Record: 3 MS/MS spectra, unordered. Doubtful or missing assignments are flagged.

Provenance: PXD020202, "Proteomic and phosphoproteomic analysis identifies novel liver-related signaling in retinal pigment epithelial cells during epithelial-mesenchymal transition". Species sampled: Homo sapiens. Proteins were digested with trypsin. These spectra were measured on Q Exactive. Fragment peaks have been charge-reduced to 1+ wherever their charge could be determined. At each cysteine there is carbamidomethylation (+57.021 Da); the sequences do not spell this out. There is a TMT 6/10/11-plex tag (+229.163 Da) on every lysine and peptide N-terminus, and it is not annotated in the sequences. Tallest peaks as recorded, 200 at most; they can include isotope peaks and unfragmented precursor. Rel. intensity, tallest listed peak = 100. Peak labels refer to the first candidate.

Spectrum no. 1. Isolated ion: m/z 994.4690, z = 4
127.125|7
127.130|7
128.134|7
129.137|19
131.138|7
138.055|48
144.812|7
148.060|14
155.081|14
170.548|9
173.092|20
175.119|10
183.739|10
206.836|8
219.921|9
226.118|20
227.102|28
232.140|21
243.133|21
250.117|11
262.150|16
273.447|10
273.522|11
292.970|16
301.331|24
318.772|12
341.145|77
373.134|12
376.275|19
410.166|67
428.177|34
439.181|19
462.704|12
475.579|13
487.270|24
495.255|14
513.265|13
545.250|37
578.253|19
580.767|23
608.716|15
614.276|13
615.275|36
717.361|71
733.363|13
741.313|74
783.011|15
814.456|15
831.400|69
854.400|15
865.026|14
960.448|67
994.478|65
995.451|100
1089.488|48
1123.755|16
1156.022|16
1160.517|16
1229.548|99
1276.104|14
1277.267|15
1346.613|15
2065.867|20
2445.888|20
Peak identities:
- 148.060: y1+ +E
- 487.270: b2+ +QE
- 717.361: b4+ +TE
- 831.400: b5+ +N
- 960.448: b6+ +E
- 1089.488: b7+ +E
- 1160.517: b8+ +A
- 1346.613: b10+ +SV
- 1229.548: b9-H2O+
- 226.118: internal PGA
- 341.145: internal PGAD
- 373.134: internal ENE
- 428.177: internal PGADS
- 439.181: internal PDPE
- 127.125: reporter
- 127.130: reporter
- 128.134: reporter
- 129.137: reporter
- 131.138: reporter
Proposed sequence: QETENEEASVIETNSTVPGADSIPDPELSGESLTAE 60%; or anything else 40%

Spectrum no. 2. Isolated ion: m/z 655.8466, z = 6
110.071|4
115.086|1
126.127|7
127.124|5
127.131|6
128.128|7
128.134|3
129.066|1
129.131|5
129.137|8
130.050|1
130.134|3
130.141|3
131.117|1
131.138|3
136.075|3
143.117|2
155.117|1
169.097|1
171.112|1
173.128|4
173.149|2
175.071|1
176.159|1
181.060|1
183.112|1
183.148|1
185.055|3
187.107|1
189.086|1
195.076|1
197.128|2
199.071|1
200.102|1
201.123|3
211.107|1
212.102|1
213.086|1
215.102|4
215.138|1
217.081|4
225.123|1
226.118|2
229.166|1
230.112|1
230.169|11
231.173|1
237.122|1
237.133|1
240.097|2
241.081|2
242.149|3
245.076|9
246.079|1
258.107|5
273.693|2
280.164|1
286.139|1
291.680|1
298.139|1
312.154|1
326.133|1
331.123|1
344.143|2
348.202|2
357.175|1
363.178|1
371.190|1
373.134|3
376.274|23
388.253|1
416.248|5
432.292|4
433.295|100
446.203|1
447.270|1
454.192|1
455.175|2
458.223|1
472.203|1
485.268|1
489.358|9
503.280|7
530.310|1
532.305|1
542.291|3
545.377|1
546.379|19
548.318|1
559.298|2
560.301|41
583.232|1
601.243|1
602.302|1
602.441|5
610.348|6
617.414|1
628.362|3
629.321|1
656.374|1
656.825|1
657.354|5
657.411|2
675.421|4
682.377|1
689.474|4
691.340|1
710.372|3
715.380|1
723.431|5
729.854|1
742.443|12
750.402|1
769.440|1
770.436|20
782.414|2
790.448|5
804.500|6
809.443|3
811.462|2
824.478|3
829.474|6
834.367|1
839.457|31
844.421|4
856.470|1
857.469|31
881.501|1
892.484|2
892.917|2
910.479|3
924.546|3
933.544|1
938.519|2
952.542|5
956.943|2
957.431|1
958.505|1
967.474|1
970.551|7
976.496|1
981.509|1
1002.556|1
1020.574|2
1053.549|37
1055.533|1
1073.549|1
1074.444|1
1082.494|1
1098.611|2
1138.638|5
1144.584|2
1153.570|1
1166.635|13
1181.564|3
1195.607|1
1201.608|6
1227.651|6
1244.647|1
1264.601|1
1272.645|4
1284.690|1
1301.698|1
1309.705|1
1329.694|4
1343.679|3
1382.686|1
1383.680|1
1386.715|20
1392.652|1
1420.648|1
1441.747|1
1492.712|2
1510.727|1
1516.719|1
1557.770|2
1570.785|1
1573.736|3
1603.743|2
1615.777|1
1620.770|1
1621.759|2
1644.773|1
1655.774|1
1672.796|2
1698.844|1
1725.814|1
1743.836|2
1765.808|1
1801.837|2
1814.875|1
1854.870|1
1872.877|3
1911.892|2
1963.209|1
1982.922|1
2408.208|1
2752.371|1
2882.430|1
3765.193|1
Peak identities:
- 376.274: y1+ +K
- 433.295: y2+ +G
- 546.379: y3+ +L
- 273.693: y3++
- 675.421: y4+ +E
- 790.448: y5+ +D
- 416.248: b1+ +W
- 503.280: b2+ +S
- 560.301: b3+ +G
- 770.436: b5+ +PL
- 857.469: b6+ +S
- 970.551: b7+ +L
- 1098.611: b8+ +Q
- 1227.651: b9+ +E
- 1441.747: b11+ +VD
- 1570.785: b12+ +E
- 1698.844: b13+ +Q
- 2408.208: b19+
- 657.411: y4-H2O+
- 1343.679: y23-NH3++
- 485.268: b2-H2O+
- 542.291: b3-H2O+
- 839.457: b6-H2O+
- 952.542: b7-H2O+
- 1309.705: b10-NH3+
- 1195.607: b19-H2O++
- 2882.430: b24-NH3+
- 388.253: a1+
- 532.305: a3+
- 742.443: a5+
- 829.474: a6+
- 129.066: internal AG
- 143.117: internal AV-CO
- 171.112: internal AV
- 173.128: internal LS-CO
- 183.112: internal LS-H2O
- 187.107: internal VD-CO
- 200.102: internal AGA
- 201.123: internal LS
- 215.102: internal VD
- 217.081: internal DE-CO
- 226.118: internal QP
- 230.112: internal QE-CO
- 237.133: internal HV
- 240.097: internal QE-H2O
- 242.149: internal LQ
- 245.076: internal DE
- 258.107: internal QE
- 286.139: internal AVD
- 326.133: internal EVD-H2O
- 344.143: internal EVD
- 348.202: internal HPL
- 357.175: internal QEV
- 363.178: internal PQH
- 371.190: internal LQE
- 373.134: internal DEQ
- 447.270: internal PLHV
- 458.223: internal SLQE
- 472.203: internal QEVD
- 548.318: internal PLHVT
- 710.372: internal PQHPLH
- 110.071: imm. H
- 136.075: imm. Y
- 230.169: whole tag
- 126.127: reporter
- 127.124: reporter
- 127.131: reporter
- 128.128: reporter
- 128.134: reporter
- 129.131: reporter
- 129.137: reporter
- 130.134: reporter
- 130.141: reporter
- 131.138: reporter
- 231.173: whole tag 13C
- 246.079: internal DE 13C
Proposed sequence: WSGPLSLQEVDEQPQHPLHVTYAGAAVDELGK 90%
Elemental formula: C171[13C]8H275N43[15N]2O54 | Cleavages seen: 17 of 31 | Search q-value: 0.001

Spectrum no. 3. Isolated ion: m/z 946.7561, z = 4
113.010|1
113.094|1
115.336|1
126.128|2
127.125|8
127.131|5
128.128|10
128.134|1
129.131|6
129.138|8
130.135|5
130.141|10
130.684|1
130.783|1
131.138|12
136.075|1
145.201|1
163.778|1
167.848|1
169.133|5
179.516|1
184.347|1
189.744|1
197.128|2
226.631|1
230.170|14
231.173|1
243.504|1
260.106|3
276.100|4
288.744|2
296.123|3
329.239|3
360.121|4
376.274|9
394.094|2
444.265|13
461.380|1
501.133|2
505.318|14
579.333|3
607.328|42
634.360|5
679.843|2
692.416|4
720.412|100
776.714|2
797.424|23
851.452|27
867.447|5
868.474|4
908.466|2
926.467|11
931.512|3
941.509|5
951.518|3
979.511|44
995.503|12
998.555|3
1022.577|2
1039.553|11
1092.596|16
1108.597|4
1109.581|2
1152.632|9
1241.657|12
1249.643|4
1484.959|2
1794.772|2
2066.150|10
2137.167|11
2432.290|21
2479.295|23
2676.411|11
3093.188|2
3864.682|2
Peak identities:
- 376.274: y1+ +K
- 505.318: y2+ +E
- 634.360: y3+ +E
- 797.424: y4+ +Y
- 926.467: y5+ +E
- 1039.553: y6+ +L
- 1152.632: y7+ +L
- 941.509: y11++
- 2066.150: y13+ +AL
- 2137.167: y14+ +A
- 329.239: b1+ +V
- 444.265: b2+ +D
- 607.328: b3+ +Y
- 720.412: b4+ +I
- 851.452: b5+ +M
- 979.511: b6+ +Q
- 1092.596: b7+ +L
- 2432.290: y17-CH4SO+
- 579.333: a3+
- 692.416: a4+
- 951.518: a6+
- 169.133: internal PV-CO
- 197.128: internal PV
- 260.106: internal MQ
- 360.121: internal PM(+15.99)D
- 136.075: imm. Y
- 230.170: whole tag
- 126.128: reporter
- 127.125: reporter
- 127.131: reporter
- 128.128: reporter
- 128.134: reporter
- 129.131: reporter
- 129.138: reporter
- 130.135: reporter
- 130.141: reporter
- 131.138: reporter
- 231.173: whole tag 13C
Proposed sequence: VDYIMQLPVPM(+15.99)DAALNKEELLEYEEK 95%; or VDYIM(+15.99)QLPVPMDAALNKEELLEYEEK 5%
Elemental formula: C162[13C]12H278N33[15N]3O52S2 | Cleavages seen: 17 of 25